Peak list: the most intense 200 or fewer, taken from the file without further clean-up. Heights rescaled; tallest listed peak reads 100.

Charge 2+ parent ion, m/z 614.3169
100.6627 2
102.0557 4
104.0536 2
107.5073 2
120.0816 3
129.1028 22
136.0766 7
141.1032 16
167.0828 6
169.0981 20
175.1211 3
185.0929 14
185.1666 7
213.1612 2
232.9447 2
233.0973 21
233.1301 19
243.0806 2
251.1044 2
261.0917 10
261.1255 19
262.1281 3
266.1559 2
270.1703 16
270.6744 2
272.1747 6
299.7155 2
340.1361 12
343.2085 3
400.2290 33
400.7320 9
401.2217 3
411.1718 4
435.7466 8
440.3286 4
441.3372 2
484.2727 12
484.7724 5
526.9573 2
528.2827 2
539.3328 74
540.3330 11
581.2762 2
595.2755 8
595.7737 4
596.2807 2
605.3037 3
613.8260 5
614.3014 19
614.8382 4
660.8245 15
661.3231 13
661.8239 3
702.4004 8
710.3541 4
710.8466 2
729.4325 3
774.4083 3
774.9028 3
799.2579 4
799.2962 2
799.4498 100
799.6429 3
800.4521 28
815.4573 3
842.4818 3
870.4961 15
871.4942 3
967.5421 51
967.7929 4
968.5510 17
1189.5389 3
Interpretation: EMPAPYPVAPR
Match confidence: 99%
Modified residues: none | Precursor error: +6.1 ppm | Source protein: Iron only hydrogenase large subunit, C-terminal domain (SAMN02745219_01256, A0A1M6EN10)
Peak assignments: 799.4498 -> y7 | 539.3328 -> y5 | 967.5421 -> y9 | 400.2290 -> y7²⁺ | 800.4521 -> y7 13C | 233.0973 -> a2 | 169.0981 -> internal-PA | 233.1301 -> internal-PY-CO | 261.1255 -> internal-PY | 968.5510 -> y9 13C | 270.1703 -> y5²⁺ | 141.1032 -> internal-PA-CO | 870.4961 -> y8 | 340.1361 -> b3-H2O | 484.2727 -> y9²⁺ | 540.3330 -> y5 13C | 261.0917 -> b2 | 400.7320 -> y7²⁺ 13C | 702.4004 -> y6 | 435.7466 -> y8²⁺ | 136.0766 -> Imm-Y | 272.1747 -> y2 | 484.7724 -> y9²⁺ 13C | 411.1718 -> b4-H2O | 102.0557 -> a1 | 175.1211 -> y1 | 871.4942 -> y8 13C | 343.2085 -> y3 | 605.3037 -> p-H2O²⁺ | 262.1281 -> internal-PY 13C | 104.0536 -> Imm-M | 270.6744 -> y5²⁺ 13C | 528.2827 -> internal-PYPVA | 243.0806 -> b2-H2O

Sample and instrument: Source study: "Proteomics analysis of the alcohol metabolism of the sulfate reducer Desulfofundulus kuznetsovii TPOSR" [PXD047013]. Organism of origin: Desulfofundulus sp. TPOSR. The digestion used trypsin. The mass spectrometer used was Orbitrap Exploris 480, with HCD as the fragmentation method.